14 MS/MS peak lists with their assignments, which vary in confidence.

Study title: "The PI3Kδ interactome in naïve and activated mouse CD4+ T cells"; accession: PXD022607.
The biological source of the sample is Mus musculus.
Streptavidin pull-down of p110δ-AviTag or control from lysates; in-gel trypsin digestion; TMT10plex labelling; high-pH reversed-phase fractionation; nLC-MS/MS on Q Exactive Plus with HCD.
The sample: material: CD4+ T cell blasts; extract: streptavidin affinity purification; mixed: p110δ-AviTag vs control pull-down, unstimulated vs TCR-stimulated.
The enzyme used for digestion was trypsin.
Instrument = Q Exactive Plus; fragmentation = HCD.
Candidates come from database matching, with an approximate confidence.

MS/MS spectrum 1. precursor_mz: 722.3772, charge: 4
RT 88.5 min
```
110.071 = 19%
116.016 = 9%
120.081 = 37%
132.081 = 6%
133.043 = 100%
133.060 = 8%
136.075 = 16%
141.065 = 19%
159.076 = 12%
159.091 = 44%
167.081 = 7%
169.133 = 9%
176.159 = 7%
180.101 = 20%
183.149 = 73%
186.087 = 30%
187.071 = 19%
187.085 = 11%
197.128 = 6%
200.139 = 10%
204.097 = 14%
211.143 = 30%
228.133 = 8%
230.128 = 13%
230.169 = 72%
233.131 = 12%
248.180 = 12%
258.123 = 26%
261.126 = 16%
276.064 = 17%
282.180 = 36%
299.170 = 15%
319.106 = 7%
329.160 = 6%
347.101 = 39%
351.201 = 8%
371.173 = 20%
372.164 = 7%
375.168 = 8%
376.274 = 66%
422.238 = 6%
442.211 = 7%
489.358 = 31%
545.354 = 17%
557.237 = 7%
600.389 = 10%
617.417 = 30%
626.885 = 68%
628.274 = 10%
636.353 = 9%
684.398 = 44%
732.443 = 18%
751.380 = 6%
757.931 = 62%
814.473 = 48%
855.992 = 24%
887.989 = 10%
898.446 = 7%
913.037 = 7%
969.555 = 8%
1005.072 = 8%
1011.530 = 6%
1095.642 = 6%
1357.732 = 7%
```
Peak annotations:
mz,ion
376.27,y1 +K[+229.1629]
489.36,y2 +L
617.42,y3 +Q
732.44,y4 +D
545.35,y5 2+ +K[+229.1629]
626.89,y6 2+ +Y
684.40,y7 2+ +D
757.93,y8 2+ +F
814.47,y9 2+ +L
887.99,y10 2+ +M[+15.9949]
187.07,b2 +AD
347.10,b3 +C[+57.0215]
557.24,b5 +PI
628.27,b6 +A
600.39,y3-NH3
855.99,y10-CH4SO 2+
159.08,a2
319.11,a3
183.15,int(PI-CO)
186.09,int(AN)
200.14,int(NL-CO)
211.14,int(PI)
228.13,int(NL)
230.13,int(AW-CO)
233.13,int(LM[+15.9949]-CO)
258.12,int(AW)
261.13,int(LM[+15.9949])
276.06,int(DC[+57.0215])
282.18,int(PIA)
299.17,int(ANL)
329.16,int(AWA)
371.17,int(C[+57.0215]PI)
372.16,int(WAN)
375.17,int(NLM[+15.9949])
442.21,int(C[+57.0215]PIA)
636.35,int(DYK[+229.1629])
751.38,int(DYK[+229.1629]D)
120.08,Imm-F
133.04,Imm-C(cam)
136.08,Imm-Y
159.09,Imm-W
230.17,tag ion
Matches:
* ADC[+57.0215]PIAWANLM[+15.9949]LFDYK[+229.1629]DQLK[+229.1629] - 0.95
Precursor error: -2.2 ppm

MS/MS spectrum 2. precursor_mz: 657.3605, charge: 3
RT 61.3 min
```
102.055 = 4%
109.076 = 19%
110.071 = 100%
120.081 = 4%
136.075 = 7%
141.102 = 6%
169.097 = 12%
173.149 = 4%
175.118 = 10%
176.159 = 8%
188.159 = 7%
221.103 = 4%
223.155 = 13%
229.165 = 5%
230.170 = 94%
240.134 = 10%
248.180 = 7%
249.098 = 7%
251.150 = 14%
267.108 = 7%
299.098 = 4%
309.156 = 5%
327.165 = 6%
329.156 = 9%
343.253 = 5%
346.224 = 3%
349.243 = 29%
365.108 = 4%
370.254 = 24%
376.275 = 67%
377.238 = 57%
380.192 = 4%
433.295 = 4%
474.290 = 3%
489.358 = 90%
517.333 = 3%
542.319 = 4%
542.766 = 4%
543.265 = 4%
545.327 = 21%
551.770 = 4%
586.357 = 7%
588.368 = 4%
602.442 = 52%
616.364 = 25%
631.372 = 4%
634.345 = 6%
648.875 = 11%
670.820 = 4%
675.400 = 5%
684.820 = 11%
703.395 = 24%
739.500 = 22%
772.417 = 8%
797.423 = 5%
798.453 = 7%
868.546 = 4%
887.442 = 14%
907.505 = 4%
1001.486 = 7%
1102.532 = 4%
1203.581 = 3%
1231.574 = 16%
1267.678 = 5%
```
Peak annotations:
mz,ion
376.28,y1 +K[+229.1629]
489.36,y2 +I
602.44,y3 +L
739.50,y4 +H
370.25,y4 2+
868.55,y5 +E
542.32,y7 2+ +NT
1267.68,y9 +S[-18.0106]D
634.35,y9 2+
797.42,y13 2+
377.24,b1 +[+229.1629]-F
474.29,b2 +P
545.33,b3 +A
616.36,b4 +A
703.40,b5 +S
772.42,b6 +S[-18.0106]
887.44,b7 +D
1001.49,b8 +N
1102.53,b9 +T
1231.57,b10 +E
684.82,b11 2+ +H
349.24,a1
517.33,a3
588.37,a4
675.40,a5
1203.58,a10
141.10,int(PA-CO)
169.10,int(PA)
223.16,int(HL-CO)
240.13,int(PAA)
249.10,int(EH-H2O)
251.15,int(HL)
267.11,int(EH)
299.10,int(S[-18.0106]DN)
327.17,int(PAAS)
380.19,int(EHL)
102.06,Imm-E
110.07,Imm-H
120.08,Imm-F
230.17,tag ion
Matches:
* [+229.1629]-FPAASS[-18.0106]DNTEHLIK[+229.1629] - 0.70
* [+229.1629]-FPAASSD[-18.0106]NTEHLIK[+229.1629] - 0.15
The peaks do not settle the modification site.
Protein match: Phosphatidylinositol 3-kinase regulatory subunit alpha (Pik3r1, P26450)
Taxon: Mus musculus

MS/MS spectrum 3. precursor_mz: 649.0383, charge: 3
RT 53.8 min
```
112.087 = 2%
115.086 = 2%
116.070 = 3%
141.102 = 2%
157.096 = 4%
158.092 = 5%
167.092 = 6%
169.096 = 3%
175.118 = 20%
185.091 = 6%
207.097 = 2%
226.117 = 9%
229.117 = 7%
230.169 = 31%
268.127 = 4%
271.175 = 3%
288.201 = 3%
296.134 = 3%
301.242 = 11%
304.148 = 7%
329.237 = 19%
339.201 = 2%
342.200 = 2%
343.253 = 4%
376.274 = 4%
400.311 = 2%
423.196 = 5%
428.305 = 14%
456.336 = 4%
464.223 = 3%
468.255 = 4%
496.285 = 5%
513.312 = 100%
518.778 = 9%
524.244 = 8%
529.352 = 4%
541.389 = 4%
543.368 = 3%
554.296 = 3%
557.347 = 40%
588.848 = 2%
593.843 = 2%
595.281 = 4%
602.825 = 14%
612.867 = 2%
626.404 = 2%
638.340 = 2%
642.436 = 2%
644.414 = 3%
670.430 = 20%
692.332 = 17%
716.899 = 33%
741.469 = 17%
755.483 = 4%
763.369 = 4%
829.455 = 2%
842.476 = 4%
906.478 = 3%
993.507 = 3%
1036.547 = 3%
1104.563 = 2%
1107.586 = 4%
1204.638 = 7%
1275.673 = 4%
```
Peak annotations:
mz,ion
175.12,y1 +R
288.20,y2 +L
513.31,y4 +PQ
468.26,y7 2+ +H[+57.0215]LD
1036.55,y8 +T
518.78,y8 2+
1107.59,y9 +A
554.30,y9 2+
1204.64,y10 +P
602.83,y10 2+
1275.67,y11 +A
638.34,y11 2+
329.24,b1 +[+229.1629]-V
428.31,b2 +V
557.35,b3 +E
670.43,b4 +I
741.47,b5 +A
716.90,b11 2+
829.46,b13 2+ +PQ
158.09,y1-NH3
271.18,y2-NH3
496.29,y4-NH3
593.84,b9-H2O 2+
301.24,a1
400.31,a2
529.35,a3
642.44,a4
141.10,int(AP-CO)
169.10,int(AP)
226.12,int(PQ)
229.12,int(VE)
296.13,int(TH[+57.0215])
339.20,int(PQL)
342.20,int(VEI)
423.20,int(H[+57.0215]LD)
464.22,int(PATH[+57.0215])
524.24,int(TH[+57.0215]LD)
692.33,int(PATH[+57.0215]LD)
112.09,Imm-R-NH3
230.17,tag ion
Matches:
* [+229.1629]-VVEIAPATH[+57.0215]LDPQLR - 0.70
* [+229.1629]-VVEIAPATHLD[+57.0215]PQLR - 0.05
* something unlisted - 0.25
The peaks do not settle the modification site.

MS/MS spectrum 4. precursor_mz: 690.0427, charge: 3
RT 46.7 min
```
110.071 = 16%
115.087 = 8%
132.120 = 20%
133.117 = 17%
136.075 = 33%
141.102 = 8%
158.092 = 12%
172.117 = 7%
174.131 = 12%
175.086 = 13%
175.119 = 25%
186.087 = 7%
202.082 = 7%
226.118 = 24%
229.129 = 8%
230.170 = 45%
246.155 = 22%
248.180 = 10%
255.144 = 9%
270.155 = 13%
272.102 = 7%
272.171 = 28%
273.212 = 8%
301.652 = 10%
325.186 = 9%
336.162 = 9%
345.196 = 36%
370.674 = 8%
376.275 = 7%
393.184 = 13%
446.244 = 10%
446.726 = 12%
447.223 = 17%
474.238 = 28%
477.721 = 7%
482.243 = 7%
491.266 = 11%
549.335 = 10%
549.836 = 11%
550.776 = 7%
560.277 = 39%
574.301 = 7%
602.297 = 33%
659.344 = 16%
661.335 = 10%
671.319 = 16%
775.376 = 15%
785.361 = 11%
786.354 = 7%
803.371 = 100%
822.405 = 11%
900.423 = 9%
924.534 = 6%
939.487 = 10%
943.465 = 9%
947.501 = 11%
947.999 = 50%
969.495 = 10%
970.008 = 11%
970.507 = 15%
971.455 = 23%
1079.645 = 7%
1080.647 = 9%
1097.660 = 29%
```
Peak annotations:
mz,ion
175.12,y1 +R
272.17,y2 +P
1097.66,y7
549.34,y7 2+
345.20,b1 +[+229.1629]-D
474.24,b2 +E
602.30,b3 +Q
803.37,b5 +SN
900.42,b6 +P
971.46,b7 +A
947.50,b13 2+
158.09,y1-NH3
255.14,y2-NH3
671.32,b4-H2O
785.36,b5-H2O
446.24,a2
574.30,a3
775.38,a5
943.47,a7
230.17,tag ion
549.84,y7 2+ iso1
Matches:
* [+229.1629]-DEQSNPAP[+15.9949]QVQK[+229.1629]PR - 0.70
* something unlisted - 0.30

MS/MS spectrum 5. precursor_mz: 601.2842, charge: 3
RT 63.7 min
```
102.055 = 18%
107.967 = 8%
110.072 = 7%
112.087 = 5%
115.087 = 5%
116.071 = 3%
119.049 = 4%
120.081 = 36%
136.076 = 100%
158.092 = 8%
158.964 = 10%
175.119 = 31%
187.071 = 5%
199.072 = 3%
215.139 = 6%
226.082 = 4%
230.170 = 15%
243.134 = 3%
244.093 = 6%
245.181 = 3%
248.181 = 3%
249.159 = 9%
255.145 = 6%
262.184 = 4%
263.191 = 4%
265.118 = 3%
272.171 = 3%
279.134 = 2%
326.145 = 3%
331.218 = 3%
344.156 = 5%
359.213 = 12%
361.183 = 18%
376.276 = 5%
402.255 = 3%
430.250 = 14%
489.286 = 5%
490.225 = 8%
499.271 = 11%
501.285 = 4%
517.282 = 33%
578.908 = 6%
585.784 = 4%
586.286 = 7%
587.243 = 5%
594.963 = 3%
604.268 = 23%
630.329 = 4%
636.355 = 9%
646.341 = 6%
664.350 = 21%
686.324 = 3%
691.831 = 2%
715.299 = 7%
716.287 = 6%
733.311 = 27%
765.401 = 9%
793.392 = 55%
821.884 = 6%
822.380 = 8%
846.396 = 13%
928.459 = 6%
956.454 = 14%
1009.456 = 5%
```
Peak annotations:
mz,ion
175.12,y1 +R
361.18,y3 +GE
490.23,y4 +E
604.27,y5 +N
733.31,y6 +Q[+0.9840]
846.40,y7 +L
1009.46,y8 +Y
359.21,b1 +[+229.1629]-E
430.25,b2 +A
517.28,b3 +S
664.35,b4 +F
793.39,b5 +E
956.45,b6 +Y
158.09,y1-NH3
344.16,y3-NH3
587.24,y5-NH3
715.30,y6-H2O
716.29,y6-NH3
499.27,b3-H2O
646.34,b4-H2O
331.22,a1
402.26,a2
489.29,a3
636.36,a4
765.40,a5
928.46,a6
187.07,int(EG)
215.14,int(LQ[+0.9840]-CO)
243.13,int(LQ[+0.9840])
244.09,int(Q[+0.9840]N)
102.06,Imm-E
112.09,Imm-R-NH3
120.08,Imm-F
136.08,Imm-Y
230.17,tag ion
Matches:
* [+229.1629]-EASFEYLQ[+0.9840]NEGER - 0.98
Precursor error: -3.4 ppm

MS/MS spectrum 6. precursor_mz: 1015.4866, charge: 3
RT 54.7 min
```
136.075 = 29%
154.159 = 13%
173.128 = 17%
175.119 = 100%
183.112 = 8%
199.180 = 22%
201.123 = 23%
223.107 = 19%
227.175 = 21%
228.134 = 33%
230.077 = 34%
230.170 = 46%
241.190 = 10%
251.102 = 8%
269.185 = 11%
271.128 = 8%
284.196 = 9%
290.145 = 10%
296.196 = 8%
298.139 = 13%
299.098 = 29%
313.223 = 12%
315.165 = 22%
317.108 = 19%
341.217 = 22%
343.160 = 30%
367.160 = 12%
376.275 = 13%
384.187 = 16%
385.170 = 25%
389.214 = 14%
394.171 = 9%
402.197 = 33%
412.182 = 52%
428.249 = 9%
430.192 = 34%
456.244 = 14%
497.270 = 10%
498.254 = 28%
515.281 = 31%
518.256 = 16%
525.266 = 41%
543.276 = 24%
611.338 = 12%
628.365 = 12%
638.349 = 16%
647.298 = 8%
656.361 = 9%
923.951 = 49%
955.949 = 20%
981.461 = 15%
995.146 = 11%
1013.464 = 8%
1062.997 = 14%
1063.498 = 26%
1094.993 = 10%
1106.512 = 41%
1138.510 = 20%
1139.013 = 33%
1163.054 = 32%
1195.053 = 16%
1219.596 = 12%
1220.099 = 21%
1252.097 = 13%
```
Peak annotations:
mz,ion
175.12,y1 +R
290.15,y2 +D
389.21,y3 +V
518.26,y4 +E
647.30,y5 +E
955.95,y14 2+
1013.46,y15 2+ +D
1094.99,y16 2+ +Y
1138.51,y17 2+ +S
1195.05,y18 2+ +L
201.12,b2 +LS
430.19,b5 +DGG
543.28,b6 +L
656.36,b7 +L
923.95,y14-CH4SO 2+
981.46,y15-CH4SO 2+
1063.00,y16-CH4SO 2+
1106.51,y17-CH4SO 2+
1163.05,y18-CH4SO 2+
183.11,b2-H2O
298.14,b3-H2O
412.18,b5-H2O
525.27,b6-H2O
638.35,b7-H2O
173.13,a2
402.20,a5
515.28,a6
628.37,a7
228.13,int(GGL)
230.08,int(DGG)
284.20,int(GLL)
317.11,int(SDGG)
341.22,int(GGLL)
343.16,int(DGGL)
136.08,Imm-Y
230.17,tag ion
1063.50,y16-CH4SO 2+ iso1
1139.01,y17 2+ iso1
Matches:
* LSDGGLLLSYDGSSYTTYM[+15.9949]K[+229.1629]EEVDR - 0.99
Precursor error: -5.1 ppm
Protein match: Acetyl-CoA carboxylase 1 (Acaca, Q5SWU9)
Taxon: Mus musculus

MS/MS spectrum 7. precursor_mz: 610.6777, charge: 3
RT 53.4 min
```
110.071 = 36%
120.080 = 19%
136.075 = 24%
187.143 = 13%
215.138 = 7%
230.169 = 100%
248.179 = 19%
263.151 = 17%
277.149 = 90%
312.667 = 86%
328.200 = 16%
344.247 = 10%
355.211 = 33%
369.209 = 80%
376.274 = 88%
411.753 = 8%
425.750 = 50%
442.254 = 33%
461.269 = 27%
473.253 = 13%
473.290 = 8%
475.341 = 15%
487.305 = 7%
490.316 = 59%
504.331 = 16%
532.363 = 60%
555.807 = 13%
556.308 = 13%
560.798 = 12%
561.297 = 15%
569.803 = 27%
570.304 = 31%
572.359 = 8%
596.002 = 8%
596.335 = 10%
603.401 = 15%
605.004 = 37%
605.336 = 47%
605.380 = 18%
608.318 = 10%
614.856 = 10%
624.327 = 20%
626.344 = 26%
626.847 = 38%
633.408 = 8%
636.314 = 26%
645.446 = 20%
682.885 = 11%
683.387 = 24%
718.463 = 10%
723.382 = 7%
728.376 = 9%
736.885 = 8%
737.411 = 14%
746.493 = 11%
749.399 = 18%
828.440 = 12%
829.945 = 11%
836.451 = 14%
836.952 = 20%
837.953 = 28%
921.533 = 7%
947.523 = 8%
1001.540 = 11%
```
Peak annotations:
mz,ion
376.27,y1 +K[+229.1629]
475.34,y2 +V
633.41,y4 +GT
442.25,y6 2+ +VE[+21.9819]
556.31,y8 2+ +VE
947.52,b5
605.00,parent-NH3 3+
120.08,Imm-F
230.17,tag ion
605.34,parent-NH3 3+ iso1
Matches:
* [+229.1629]-RWFVEVEGTVK[+229.1629] with a sodium ion in place of a proton (+21.982 Da) (unlocalised) - 0.40
* something unlisted - 0.60

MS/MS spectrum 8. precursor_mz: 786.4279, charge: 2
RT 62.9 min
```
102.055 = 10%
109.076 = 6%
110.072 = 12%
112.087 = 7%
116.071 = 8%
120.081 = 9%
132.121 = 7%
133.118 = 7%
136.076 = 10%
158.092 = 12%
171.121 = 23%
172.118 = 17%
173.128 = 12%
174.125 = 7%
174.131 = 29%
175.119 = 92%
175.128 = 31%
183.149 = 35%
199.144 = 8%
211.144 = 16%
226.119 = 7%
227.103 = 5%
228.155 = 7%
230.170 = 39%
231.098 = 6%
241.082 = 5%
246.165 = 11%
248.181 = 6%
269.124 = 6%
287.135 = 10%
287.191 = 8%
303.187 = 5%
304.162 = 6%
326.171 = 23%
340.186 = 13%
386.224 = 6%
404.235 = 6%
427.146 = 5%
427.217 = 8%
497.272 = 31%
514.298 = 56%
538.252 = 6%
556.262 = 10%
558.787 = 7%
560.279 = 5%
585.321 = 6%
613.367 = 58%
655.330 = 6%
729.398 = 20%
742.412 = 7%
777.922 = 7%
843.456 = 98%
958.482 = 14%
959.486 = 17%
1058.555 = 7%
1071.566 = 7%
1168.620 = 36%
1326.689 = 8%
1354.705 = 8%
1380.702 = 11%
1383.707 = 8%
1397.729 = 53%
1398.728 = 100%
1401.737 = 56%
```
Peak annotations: none made
Matches: not identified

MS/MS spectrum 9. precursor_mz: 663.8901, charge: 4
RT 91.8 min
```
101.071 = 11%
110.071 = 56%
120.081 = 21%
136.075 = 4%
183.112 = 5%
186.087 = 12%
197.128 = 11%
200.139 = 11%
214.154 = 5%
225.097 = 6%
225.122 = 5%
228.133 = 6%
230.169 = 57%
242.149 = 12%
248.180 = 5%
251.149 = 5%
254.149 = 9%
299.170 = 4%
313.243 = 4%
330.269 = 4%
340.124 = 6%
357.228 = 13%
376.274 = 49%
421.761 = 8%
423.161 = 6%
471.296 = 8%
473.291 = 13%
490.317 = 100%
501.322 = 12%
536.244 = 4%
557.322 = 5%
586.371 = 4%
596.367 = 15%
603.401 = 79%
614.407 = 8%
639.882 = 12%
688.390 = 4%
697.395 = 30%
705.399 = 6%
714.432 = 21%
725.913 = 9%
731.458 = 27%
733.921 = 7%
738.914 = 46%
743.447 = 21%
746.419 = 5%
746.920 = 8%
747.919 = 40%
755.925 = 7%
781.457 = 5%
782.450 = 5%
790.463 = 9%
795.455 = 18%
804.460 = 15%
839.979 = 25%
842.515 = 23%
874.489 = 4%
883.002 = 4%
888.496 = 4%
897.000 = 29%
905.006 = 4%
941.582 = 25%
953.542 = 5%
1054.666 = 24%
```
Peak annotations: none made
Matches: not identified

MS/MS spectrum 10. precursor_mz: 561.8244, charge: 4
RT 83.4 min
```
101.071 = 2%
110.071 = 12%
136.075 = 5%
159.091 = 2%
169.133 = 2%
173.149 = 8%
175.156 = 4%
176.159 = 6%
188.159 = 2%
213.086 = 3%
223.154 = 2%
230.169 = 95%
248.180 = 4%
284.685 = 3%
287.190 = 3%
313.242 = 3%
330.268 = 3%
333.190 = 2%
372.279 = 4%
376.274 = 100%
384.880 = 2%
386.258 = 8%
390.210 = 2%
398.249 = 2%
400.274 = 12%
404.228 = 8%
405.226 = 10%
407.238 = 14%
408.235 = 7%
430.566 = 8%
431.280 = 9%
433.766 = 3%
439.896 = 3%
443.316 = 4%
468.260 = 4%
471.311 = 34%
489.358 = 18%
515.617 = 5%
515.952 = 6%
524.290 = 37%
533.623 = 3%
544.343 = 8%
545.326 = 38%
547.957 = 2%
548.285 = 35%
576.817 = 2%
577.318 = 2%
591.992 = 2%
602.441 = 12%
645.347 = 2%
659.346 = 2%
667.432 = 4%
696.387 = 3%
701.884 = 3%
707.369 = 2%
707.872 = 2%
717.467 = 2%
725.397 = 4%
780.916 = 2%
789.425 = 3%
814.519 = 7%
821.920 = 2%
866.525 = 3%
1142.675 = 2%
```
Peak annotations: none made
Matches: no confident match

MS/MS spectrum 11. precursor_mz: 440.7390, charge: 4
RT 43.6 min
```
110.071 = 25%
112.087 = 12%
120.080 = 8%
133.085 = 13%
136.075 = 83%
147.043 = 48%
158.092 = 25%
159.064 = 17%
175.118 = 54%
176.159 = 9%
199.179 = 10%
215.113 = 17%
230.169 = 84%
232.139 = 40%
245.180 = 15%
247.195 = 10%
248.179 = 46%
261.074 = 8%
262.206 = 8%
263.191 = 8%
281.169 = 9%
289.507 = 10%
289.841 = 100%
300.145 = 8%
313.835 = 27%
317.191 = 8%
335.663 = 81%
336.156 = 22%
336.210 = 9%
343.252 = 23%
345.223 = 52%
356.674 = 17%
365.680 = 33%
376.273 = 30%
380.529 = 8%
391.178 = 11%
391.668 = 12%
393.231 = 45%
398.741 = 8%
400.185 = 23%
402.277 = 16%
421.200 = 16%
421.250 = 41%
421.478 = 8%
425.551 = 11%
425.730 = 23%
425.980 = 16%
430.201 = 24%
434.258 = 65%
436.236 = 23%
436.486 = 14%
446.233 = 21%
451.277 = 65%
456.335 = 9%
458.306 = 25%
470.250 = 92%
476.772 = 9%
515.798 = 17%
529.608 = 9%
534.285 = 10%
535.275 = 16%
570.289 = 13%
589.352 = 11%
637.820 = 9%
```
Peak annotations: none made
Matches: unknown

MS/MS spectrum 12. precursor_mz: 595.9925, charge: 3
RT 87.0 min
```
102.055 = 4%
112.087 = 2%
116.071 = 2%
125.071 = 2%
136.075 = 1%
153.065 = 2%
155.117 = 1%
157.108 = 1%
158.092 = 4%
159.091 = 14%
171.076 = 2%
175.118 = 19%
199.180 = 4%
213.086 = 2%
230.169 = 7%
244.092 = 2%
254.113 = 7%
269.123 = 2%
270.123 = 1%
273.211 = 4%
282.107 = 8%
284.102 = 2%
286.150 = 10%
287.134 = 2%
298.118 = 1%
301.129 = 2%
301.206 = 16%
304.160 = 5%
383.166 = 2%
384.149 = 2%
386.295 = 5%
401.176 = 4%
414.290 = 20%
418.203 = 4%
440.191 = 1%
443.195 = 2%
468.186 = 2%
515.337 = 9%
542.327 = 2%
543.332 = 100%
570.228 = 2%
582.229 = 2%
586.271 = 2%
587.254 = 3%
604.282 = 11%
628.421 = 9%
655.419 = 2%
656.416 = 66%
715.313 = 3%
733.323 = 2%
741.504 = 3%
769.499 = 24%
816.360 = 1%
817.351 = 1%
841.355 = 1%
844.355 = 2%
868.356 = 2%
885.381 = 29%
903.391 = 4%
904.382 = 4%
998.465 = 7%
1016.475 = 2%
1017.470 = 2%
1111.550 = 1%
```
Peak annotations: none made
Matches: no peptide assigned

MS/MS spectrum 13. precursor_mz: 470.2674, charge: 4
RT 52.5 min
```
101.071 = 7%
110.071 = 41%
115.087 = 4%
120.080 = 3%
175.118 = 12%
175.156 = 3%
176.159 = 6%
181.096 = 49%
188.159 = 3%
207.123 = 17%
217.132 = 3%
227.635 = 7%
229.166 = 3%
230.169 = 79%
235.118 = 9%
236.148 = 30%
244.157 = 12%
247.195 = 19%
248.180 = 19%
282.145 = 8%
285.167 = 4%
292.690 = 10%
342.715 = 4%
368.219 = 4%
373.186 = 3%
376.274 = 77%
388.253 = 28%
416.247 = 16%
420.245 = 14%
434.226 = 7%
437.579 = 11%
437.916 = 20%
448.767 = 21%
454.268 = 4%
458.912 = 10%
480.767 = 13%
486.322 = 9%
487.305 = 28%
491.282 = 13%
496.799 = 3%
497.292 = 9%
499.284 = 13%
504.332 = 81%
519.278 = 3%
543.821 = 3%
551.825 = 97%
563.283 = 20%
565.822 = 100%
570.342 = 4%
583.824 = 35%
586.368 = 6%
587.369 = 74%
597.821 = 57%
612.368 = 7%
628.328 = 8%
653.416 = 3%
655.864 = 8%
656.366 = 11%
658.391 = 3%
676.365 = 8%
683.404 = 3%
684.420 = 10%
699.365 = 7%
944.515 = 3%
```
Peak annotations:
mz,ion
376.27,y1 +K[+229.1629]
504.33,y2 +Q
587.37,y3 +T[-18.0106]
684.42,y4 +P
342.72,y4 2+
658.39,y10 2+
416.25,b1 +[+229.1629]-W
563.28,b2 +M[+15.9949]
676.37,b3 +L
480.77,b6 2+ +AGR
597.82,b8 2+ +PH
458.91,b10 3+ +PT[-18.0106]
486.32,y2-H2O
487.31,y2-NH3
244.16,y2-NH3 2+
570.34,y3-NH3
499.28,b2-CH4SO
612.37,b3-CH4SO
683.40,b4-CH4SO
388.25,a1
454.27,parent-CH4SO 4+
181.10,int(PT[-18.0106])
207.12,int(PH-CO)
235.12,int(PH)
285.17,int(AGR)
101.07,Imm-Q
110.07,Imm-H
230.17,tag ion
Matches:
* [+229.1629]-WM[+15.9949]LAGRPHPT[-18.0106]QK[+229.1629] - 0.90
Precursor error: -5.0 ppm
Protein match: Acetyl-CoA carboxylase 1 (Acaca, Q5SWU9)
Taxon: Mus musculus

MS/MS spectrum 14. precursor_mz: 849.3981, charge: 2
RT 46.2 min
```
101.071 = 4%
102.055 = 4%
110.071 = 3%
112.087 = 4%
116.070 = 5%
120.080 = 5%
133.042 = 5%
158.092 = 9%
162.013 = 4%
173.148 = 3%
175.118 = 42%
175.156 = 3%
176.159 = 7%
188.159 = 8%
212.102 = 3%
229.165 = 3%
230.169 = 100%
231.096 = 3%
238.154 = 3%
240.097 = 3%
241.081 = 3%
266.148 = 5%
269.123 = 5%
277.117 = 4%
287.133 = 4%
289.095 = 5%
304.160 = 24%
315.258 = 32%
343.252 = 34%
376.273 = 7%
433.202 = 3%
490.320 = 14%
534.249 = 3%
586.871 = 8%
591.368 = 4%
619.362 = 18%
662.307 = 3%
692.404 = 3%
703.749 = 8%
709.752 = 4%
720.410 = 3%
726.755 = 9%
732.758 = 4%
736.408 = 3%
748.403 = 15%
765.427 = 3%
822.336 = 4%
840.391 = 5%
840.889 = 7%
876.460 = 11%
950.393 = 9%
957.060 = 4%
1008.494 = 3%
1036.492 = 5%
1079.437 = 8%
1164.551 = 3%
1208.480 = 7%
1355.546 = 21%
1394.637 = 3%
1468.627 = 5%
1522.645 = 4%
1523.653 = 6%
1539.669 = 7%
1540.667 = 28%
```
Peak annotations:
mz,ion
175.12,y1 +R
304.16,y2 +E
433.20,y3 +Q[+0.9840]
534.25,y4 +T
662.31,y5 +Q
822.34,y6 +C[+57.0215]
950.39,y7 +Q
1079.44,y8 +E
1208.48,y9 +E
1355.55,y10 +F
343.25,b1 +[+229.1629]-I
490.32,b2 +F
619.36,b3 +E
748.40,b4 +E
876.46,b5 +Q
1036.49,b6 +C[+57.0215]
1164.55,b7 +Q
1394.64,b9 +TQ[+0.9840]
158.09,y1-NH3
287.13,y2-NH3
315.26,a1
591.37,a3
720.41,a4
1008.49,a6
840.39,parent-H2O 2+
840.89,parent-NH3 2+
231.10,int(TQ[+0.9840])
277.12,int(FE)
289.10,int(QC[+57.0215])
101.07,Imm-Q
102.06,Imm-E
112.09,Imm-R-NH3
120.08,Imm-F
133.04,Imm-C(cam)
230.17,tag ion
Matches:
* [+229.1629]-IFEEQC[+57.0215]QTQ[+0.9840]ER - 0.99
Precursor error: -6.6 ppm
Protein match: Phosphatidylinositol 3-kinase regulatory subunit alpha (Pik3r1, P26450)
Taxon: Mus musculus